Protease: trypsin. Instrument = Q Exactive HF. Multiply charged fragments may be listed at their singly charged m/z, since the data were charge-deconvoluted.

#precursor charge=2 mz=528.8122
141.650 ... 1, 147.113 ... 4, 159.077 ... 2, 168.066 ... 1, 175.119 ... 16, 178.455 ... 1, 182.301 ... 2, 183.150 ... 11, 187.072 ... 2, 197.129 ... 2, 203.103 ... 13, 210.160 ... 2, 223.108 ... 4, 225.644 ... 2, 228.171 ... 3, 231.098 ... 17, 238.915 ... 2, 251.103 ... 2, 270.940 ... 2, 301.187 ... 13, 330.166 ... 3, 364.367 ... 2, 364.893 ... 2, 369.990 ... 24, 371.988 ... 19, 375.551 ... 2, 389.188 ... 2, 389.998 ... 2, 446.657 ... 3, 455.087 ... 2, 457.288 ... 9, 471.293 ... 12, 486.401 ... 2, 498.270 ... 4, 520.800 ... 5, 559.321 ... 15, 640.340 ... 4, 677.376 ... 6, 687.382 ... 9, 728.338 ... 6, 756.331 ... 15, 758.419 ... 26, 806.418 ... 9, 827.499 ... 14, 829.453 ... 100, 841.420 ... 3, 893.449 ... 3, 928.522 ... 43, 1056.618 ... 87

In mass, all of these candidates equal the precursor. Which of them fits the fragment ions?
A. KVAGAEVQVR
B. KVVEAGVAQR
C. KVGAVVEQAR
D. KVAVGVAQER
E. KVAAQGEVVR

Answer: E, KVAAQGEVVR.

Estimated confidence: 0.99
Fragment ions:
  175.119 y1
  210.160 b2-H2O
  228.171 b2
  559.321 y5
  687.382 y6
  758.419 y7
  829.453 y8
  928.522 y9
  1056.618 p